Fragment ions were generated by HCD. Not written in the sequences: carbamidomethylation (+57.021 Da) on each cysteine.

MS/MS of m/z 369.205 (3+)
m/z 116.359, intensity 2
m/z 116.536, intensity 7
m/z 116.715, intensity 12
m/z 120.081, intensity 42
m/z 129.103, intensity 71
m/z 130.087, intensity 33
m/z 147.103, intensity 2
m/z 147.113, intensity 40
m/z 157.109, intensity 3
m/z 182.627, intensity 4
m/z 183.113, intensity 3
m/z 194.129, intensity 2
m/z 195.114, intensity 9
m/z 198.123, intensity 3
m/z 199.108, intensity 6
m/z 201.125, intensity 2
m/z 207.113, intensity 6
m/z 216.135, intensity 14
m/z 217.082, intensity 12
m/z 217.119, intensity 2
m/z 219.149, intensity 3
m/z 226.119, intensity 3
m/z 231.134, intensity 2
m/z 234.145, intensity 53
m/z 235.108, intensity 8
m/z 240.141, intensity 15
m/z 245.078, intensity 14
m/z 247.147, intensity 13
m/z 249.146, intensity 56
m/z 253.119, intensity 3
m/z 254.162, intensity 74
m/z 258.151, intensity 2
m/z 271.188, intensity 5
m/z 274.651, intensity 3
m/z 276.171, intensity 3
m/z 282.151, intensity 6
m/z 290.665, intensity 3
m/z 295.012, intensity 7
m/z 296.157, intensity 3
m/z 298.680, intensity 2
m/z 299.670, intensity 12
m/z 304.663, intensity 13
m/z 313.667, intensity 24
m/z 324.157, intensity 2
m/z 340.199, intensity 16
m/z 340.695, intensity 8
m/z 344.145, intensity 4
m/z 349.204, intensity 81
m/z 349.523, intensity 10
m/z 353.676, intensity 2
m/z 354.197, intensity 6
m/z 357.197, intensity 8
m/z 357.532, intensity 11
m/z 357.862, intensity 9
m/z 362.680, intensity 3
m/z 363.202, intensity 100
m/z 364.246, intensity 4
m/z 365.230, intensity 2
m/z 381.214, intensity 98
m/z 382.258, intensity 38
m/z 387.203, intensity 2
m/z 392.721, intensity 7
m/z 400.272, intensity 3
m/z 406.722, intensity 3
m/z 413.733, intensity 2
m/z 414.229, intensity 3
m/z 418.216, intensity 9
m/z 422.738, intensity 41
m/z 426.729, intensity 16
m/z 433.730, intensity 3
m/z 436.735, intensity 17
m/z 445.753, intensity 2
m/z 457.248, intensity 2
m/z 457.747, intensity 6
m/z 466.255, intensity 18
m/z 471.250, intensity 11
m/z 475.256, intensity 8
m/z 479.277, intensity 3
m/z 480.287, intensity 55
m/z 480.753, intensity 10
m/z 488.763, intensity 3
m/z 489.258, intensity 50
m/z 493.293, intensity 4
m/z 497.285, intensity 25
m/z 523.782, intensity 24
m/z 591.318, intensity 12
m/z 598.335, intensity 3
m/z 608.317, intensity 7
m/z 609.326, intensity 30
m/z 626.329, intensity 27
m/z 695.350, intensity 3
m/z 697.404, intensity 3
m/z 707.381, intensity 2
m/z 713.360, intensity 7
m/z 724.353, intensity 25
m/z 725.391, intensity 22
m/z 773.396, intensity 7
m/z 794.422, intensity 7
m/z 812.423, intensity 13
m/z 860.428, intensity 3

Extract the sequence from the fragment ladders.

Neutral mass 1104.593 Da (precursor m/z 369.205, 3+).

The y series is read from the C-terminus and starts from water plus a proton (19.018):
y1 147.113: +128.095 = K
y2 234.145: +87.032 = S
y3 381.214: +147.069 = F
y4 480.287: +99.073 = V
y5 609.326: +129.039 = E
y6 724.353: +115.027 = D
How far from the last y ion to MH+? 381.25 = unidentified residues

The b series is read from the N-terminus and starts from a proton (1.007):
b2 254.162: +253.155 = maybe P + R; order not shown
b3 382.258: +128.096 = K
b4 497.285: +115.027 = D
b5 626.329: +129.044 = E
b6 725.391: +99.062 = V
The last b ion falls 362.20 short of MH+ minus water, which corresponds to unidentified residues

Sequence with mass gaps: <gap 253.155>KDEVFSK.

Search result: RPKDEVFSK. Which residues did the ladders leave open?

The gap of 253.155 is RP, calculated 253.154.
The peptide's calculated mass is 1104.593 Da.

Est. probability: 0.99
Annotated peaks:
mz,ion
120.081,F immonium
129.103,y1-18
130.087,y1-17
147.113,y1
182.627,b3-18^2+
207.113,internal FS-28
216.135,y2-18
217.082,internal DE-28
217.119,y2-17
219.149,internal VF-28
234.145,y2
235.108,internal FS
240.141,b4-18^2+
245.078,internal DE
247.147,internal VF
249.146,b4^2+
254.162,b2
304.663,b5-18^2+
313.667,b5^2+
344.145,internal DEV
353.676,y6-18^2+
354.197,b6-18^2+
362.680,y6^2+
363.202,b6^2+
364.246,b3-18
365.230,b3-17
381.214,y3
382.258,b3
418.216,y7-17^2+
426.729,y7^2+
436.735,b7^2+
471.250,b8-18^2+
475.256,y8^2+
479.277,b4-18
480.287,y4
497.285,b4
591.318,y5-18
598.335,a5
608.317,b5-18
609.326,y5
626.329,b5
697.404,a6
707.381,b6-18
724.353,y6
725.391,b6